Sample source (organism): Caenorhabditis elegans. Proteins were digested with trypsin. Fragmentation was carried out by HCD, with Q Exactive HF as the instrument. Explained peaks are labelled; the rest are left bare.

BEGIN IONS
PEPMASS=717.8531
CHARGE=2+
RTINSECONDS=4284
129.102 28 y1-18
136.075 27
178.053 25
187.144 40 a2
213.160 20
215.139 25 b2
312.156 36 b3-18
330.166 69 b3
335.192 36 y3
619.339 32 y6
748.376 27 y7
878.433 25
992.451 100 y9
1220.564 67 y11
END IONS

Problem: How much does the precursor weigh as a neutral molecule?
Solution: 1433.692 Da. Working: subtract the proton mass 1.00728 from the m/z, then multiply by 2.

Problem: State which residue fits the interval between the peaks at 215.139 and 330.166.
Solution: They sit 115.027 apart, and that matches aspartate (D) (residue mass 115.027).

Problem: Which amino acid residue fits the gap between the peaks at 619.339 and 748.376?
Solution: The two peaks differ by 129.037; this matches glutamate (E), residue mass 129.043.

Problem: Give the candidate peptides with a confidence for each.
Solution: {"LTDLDEEGVQSTK": "99%"}

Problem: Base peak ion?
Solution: The signal at m/z 992.451 corresponds to y9, namely the last 9 residues (DEEGVQSTK), charge 1+.

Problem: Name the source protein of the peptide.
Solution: SWI/SNF complex subunit SMARCC2 (swsn-1, H8ESF3), residues 54 to 66.